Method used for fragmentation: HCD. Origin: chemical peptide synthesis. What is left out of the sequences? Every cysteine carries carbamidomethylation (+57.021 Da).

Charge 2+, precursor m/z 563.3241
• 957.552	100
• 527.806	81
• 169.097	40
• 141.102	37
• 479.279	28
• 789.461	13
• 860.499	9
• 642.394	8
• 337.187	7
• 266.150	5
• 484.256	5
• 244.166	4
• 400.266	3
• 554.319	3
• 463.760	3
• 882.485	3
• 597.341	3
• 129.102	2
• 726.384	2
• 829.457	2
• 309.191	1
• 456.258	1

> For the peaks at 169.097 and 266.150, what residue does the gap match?
A residue mass of 97.053, that of proline (P), matches the observed gap of 97.053.

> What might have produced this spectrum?
APPAFIERPK - 99%

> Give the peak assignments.
244.166 y2; 400.266 y3; 642.394 y5; 789.461 y6; 860.499 y7; 957.552 y8; 479.279 y8++; 527.806 y9++; 169.097 b2; 266.150 b3; 337.187 b4; 484.256 b5; 597.341 b6; 726.384 b7; 882.485 b8; 129.102 y1-H2O; 141.102 a2; 309.191 a4; 456.258 a5; 554.319 prec-H2O++

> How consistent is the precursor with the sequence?
The calculated m/z equals 563.3244; accordingly, the error equals -0.5 ppm.

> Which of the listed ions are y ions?
y2, y3, y5, y6, y7, y8 and y9.

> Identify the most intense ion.
At m/z 957.552 the ion is y8, which denotes the last 8 residues (PAFIERPK), charge 1+.

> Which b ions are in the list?
b2, b3, b4, b5, b6, b7 and b8.